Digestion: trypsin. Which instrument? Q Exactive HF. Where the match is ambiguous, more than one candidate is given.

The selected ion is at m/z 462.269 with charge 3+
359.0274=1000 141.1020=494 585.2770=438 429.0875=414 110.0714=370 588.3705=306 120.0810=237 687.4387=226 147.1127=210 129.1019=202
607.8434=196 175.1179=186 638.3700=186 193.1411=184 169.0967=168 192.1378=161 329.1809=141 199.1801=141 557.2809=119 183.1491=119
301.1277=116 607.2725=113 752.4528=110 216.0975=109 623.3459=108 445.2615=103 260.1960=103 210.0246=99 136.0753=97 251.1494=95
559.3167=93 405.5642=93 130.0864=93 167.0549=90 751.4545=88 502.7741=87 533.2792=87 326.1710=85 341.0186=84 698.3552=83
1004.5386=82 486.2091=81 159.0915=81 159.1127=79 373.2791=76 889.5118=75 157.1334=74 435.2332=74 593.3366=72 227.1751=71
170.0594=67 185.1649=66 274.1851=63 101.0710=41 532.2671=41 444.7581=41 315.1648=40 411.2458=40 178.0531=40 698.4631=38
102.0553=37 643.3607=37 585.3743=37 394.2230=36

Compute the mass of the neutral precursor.
The expression (m/z − 1.00728) × 3 evaluates to 1383.785 Da.

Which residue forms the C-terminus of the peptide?
Lysine, written K.

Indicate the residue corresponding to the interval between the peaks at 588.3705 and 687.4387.
Observed difference: 99.0682. Matching residue: valine (V). Residue mass: 99.0684.

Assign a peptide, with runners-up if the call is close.
YHGAGVIVSQLLK (0.99)

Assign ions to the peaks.
101.0710 = imm(Q); 110.0714 = imm(H); 129.1019 = y1-H2O; 130.0864 = y1-NH3; 136.0753 = imm(Y); 147.1127 = y1; 260.1960 = y2; 301.1277 = b2; 315.1648 = VSQ internal; 329.1809 = SQL internal; 373.2791 = y3; 486.2091 = b5; 557.2809 = a6; 585.2770 = b6; 588.3705 = y5; 687.4387 = y6; 698.3552 = b7

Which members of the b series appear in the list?
b2, b5, b6 and b7.

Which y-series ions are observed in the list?
y1, y2, y3, y5 and y6.

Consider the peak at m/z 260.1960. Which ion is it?
m/z 260.1960 = y2; the last 2 residues (LK), charge 1+.

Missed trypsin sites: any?
Missed sites: 0.